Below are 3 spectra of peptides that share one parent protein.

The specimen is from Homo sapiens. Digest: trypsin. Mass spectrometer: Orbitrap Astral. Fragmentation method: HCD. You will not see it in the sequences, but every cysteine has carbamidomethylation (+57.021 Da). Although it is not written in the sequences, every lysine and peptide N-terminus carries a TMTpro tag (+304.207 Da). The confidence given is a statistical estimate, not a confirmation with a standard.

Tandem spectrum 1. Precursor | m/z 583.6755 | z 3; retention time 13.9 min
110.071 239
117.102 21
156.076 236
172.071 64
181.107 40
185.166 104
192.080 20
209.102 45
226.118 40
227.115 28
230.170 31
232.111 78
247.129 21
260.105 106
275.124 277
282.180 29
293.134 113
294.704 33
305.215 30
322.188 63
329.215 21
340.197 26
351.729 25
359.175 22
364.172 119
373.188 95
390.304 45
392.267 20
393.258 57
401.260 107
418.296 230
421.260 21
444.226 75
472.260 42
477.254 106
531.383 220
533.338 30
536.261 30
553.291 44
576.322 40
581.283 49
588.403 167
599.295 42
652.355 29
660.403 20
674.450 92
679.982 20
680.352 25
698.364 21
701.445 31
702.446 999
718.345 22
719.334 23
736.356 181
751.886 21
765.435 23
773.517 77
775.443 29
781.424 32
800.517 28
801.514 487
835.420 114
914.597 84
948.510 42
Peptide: LLGNVLVCVLAHH [99%]
Ions assigned:
- 110.071: imm H
- 156.076: y(1)
- 172.071: internal GN
- 181.107: internal AH-28
- 209.102: internal AH
- 232.111: internal VC-28
- 260.105: internal VC
- 275.124: y(2)-18
- 293.134: y(2)
- 305.215: tag ion
- 322.188: internal LAH
- 359.175: internal VCV
- 364.172: y(3)
- 373.188: internal LVC
- 390.304: a(1)
- 418.296: b(1)
- 444.226: internal CVLA
- 472.260: internal VLVC
- 477.254: y(4)
- 531.383: b(2)
- 576.322: y(5)
- 588.403: b(3)
- 674.450: a(4)
- 702.446: b(4)
- 736.356: y(6)
- 773.517: a(5)
- 801.514: b(5)
- 835.420: y(7)
- 914.597: b(6)
- 948.510: y(8)

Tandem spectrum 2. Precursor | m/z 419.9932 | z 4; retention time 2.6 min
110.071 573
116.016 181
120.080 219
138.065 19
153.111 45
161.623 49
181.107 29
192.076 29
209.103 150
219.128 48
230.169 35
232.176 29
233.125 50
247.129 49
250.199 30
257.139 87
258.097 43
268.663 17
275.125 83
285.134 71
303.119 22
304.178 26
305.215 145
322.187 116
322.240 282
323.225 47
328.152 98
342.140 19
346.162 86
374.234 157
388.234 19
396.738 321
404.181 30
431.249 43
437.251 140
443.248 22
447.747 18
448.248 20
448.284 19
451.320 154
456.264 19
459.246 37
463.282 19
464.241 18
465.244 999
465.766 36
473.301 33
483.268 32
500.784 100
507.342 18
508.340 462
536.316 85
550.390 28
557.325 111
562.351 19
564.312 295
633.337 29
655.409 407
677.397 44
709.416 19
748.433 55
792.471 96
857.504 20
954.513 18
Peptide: CVLAHHFGK [99%]
Ions assigned:
- 110.071: imm H
- 120.080: imm F
- 181.107: internal AH-28
- 209.103: internal AH
- 247.129: internal HH-28
- 257.139: internal HF-28
- 275.125: internal HH
- 285.134: internal HF
- 305.215: tag ion
- 322.187: internal LAH
- 346.162: internal AHH
- 396.738: y(4)^2
- 437.251: a(1)
- 443.248: b(5)^2
- 451.320: y(1)
- 459.246: internal LAHH
- 465.244: b(1)
- 500.784: y(6)^2
- 508.340: y(2)
- 536.316: a(2)
- 557.325: y(7)^2
- 564.312: b(2)
- 655.409: y(3)
- 677.397: b(3)
- 748.433: b(4)
- 792.471: y(4)

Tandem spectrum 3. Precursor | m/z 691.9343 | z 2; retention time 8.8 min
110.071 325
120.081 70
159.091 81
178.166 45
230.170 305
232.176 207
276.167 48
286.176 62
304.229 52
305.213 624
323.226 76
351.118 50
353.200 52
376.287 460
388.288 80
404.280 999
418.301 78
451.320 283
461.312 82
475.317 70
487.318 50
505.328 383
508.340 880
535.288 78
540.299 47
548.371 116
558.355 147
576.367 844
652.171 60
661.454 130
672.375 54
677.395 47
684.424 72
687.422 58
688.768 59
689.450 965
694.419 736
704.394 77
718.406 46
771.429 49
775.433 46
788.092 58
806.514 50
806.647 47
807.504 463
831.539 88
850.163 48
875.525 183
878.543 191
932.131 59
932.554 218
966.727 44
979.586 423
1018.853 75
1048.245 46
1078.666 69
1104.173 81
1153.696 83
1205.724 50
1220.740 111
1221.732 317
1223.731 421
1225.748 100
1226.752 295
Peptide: VTALWGK [99%]
Ions assigned:
- 159.091: imm W
- 286.176: internal TAL
- 305.213: tag ion
- 376.287: a(1)
- 404.280: b(1)
- 451.320: y(1)
- 487.318: b(2)-18
- 505.328: b(2)
- 508.340: y(2)
- 548.371: a(3)
- 558.355: b(3)-18
- 576.367: b(3)
- 661.454: a(4)
- 677.395: y(3)-17
- 689.450: b(4)
- 694.419: y(3)
- 807.504: y(4)
- 875.525: b(5)
- 878.543: y(5)
- 932.554: b(6)
- 979.586: y(6)

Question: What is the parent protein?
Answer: Hemoglobin subunit beta (HBB, P68871).

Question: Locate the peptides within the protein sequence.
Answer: VTALWGK (12-18), LLGNVLVCVLAHH (106-118), CVLAHHFGK (113-121).

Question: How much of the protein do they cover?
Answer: Of the 147 residues in the protein, the peptides cover 23, or 16%.